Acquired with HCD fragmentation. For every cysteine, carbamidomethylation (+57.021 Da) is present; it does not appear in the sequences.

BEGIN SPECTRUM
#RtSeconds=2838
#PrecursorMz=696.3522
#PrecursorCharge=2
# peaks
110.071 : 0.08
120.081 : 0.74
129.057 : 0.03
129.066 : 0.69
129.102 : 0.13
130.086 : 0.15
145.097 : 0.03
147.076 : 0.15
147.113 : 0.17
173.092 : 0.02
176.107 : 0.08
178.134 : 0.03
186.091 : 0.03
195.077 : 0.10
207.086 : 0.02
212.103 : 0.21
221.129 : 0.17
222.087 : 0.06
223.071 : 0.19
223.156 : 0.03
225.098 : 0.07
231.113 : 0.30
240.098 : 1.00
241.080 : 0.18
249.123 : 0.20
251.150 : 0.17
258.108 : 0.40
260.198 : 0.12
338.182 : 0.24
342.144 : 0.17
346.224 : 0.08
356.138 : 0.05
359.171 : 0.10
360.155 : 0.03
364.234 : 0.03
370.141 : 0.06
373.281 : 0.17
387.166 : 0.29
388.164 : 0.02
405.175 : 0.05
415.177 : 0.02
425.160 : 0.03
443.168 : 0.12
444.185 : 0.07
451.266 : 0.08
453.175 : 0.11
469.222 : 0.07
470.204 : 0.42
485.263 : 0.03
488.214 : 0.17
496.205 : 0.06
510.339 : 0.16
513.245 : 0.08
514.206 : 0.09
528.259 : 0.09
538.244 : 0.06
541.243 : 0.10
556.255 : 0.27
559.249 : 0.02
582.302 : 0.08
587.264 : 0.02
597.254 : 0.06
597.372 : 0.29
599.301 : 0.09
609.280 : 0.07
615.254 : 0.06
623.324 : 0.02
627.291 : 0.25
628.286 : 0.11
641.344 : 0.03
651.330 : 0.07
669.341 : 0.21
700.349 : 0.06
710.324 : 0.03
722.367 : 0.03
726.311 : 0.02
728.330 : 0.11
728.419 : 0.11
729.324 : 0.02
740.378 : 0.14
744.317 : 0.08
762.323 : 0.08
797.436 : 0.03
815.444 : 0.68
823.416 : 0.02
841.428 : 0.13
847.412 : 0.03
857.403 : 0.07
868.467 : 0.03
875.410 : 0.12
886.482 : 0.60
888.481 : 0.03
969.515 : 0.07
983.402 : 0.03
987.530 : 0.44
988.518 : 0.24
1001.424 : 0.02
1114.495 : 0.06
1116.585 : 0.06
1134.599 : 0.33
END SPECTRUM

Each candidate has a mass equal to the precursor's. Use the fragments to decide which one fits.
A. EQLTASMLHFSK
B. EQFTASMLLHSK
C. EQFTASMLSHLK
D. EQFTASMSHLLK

D.

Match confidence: confident
Assignments: b2-H2O (240.098); immonium F (120.081); y7 (815.444); y8 (886.482); y9 (987.530); b2 (258.108); y10 (1134.599); int. FT-H2O (231.113); y5 (597.372); b3-H2O (387.166); int. SHL (338.182); int. FT (249.123); b2-NH3 (241.080); b4-H2O (488.214); int. HL (251.150); y1 (147.113); y3 (373.281); int. FT-CO (221.129); y4 (510.339); y1-NH3 (130.086); y1-H2O (129.102); int. SMSH (443.168); y2 (260.198); y6 (728.419); immonium H (110.071); int. SHLL (451.266); int. MSHL (469.222); int. SH (225.098); y9-H2O (969.515); y10-H2O (1116.585); b10-H2O (1114.495); b3 (405.175); int. MSH (356.138); y8-H2O (868.467); int. TA-CO (145.097); y9-H2O^2 (485.263); int. HL-CO (223.156); int. HLL (364.234); y7-H2O (797.436); b9-H2O (1001.424); b5-H2O (559.249); int. TA (173.092); y11-NH3^2 (623.324); int. SH-H2O (207.086)